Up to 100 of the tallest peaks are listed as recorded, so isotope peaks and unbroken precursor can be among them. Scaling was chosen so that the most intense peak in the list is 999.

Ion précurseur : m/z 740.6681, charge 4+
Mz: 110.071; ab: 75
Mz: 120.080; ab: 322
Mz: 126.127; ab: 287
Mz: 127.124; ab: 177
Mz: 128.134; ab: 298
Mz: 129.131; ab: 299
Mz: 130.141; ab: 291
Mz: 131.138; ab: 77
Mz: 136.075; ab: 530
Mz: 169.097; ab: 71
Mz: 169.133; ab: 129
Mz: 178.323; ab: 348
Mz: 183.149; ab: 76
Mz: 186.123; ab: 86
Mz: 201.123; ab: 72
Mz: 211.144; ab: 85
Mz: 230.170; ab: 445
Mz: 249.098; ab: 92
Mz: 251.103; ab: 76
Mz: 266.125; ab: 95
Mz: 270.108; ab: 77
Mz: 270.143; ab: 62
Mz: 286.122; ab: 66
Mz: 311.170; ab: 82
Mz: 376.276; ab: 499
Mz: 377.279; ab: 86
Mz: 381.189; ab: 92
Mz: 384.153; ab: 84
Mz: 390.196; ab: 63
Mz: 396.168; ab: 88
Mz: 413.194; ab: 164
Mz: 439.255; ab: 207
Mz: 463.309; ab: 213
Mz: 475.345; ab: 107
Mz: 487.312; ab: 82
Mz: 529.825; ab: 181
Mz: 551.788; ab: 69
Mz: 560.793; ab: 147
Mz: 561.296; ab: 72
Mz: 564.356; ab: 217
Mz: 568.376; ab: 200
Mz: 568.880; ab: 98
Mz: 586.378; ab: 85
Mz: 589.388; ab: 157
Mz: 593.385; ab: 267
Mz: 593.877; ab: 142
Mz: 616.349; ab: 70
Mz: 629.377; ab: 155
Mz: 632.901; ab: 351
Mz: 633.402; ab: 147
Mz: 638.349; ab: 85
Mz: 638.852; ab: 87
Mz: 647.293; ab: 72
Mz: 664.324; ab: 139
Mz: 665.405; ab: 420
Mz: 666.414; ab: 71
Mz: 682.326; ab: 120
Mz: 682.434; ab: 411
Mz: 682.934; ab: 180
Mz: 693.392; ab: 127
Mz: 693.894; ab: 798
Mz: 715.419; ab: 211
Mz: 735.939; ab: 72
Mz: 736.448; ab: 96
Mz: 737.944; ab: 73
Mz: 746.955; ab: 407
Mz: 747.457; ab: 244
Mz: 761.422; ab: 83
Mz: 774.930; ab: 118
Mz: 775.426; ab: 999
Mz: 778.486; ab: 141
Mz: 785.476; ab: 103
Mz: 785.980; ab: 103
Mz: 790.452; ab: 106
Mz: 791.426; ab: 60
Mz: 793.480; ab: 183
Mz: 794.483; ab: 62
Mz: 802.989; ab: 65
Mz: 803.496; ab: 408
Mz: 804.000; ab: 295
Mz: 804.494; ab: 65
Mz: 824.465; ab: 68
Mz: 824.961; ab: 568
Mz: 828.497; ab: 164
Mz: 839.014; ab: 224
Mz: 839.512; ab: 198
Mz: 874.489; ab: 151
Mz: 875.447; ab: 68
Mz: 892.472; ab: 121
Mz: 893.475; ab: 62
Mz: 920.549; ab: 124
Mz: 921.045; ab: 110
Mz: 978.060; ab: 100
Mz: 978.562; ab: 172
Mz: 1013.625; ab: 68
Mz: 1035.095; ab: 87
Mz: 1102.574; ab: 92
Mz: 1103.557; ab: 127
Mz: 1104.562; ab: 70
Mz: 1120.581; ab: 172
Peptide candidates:
#1 QHFPATPLLDYALEVEK[TMT6plex]ITTSK[TMT6plex] (0.99)
Monoisotopic mass: 2958.6472 Da
Precursor mass error: -1.3 ppm
Explained intensity: 62%
Bond coverage: 18 of 21
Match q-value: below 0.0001
Organism: Homo sapiens
Residues whose order the peaks leave open: Q1-H2, P4-T6
Marked peaks: 110.071: imm(H), 120.080: imm(F), 126.127: reporter ion, 127.124: reporter ion, 128.134: reporter ion, 129.131: reporter ion, 130.141: reporter ion, 131.138: reporter ion, 136.075: imm(Y), 169.097: int. PA, 183.149: int. PL-CO, 211.144: int. PL, 230.170: whole tag, 249.098: b2-NH3+, 266.125: b2+, 376.276: y1+, 377.279: y1+ iso1, 381.189: b7-H2O++, 390.196: b7++, 396.168: b3-NH3+, 413.194: b3+, 439.255: int. PLLD, 463.309: y2+, 487.312: int. EK[TMT6plex], 551.788: b10-H2O++, 560.793: b10++, 561.296: b10++ iso1, 564.356: y3+, 568.376: y6++, 568.880: y6++ iso1, 586.378: int. VEK[TMT6plex], 632.901: y7++, 633.402: y7++ iso1, 664.324: b6-H2O+, 665.405: y4+, 666.414: y4+ iso1, 682.326: b6+, 682.434: y8++, 682.934: y8++ iso1, 715.419: int. EVEK[TMT6plex], 737.944: y9-H2O++, 746.955: y9++, 747.457: y9++ iso1, 778.486: y5+, 803.496: y10++, 804.000: y10++ iso1, 839.014: y11++, 839.512: y11++ iso1, 875.447: b8-NH3+, 892.472: b8+, 893.475: b8+ iso1, 920.549: y12++, 921.045: y12++ iso1, 978.060: y13++, 978.562: y13++ iso1, 1102.574: b10-H2O+, 1103.557: b10-NH3+, 1104.562: b10-NH3+ iso1, 1120.581: b10+

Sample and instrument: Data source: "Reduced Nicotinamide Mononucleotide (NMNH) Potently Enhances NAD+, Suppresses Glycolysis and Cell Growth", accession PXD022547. Species: Homo sapiens. Sample details: material: cultured cells. The protease used was trypsin. The mass spectrometer used was Orbitrap Fusion Lumos, with HCD as the fragmentation method.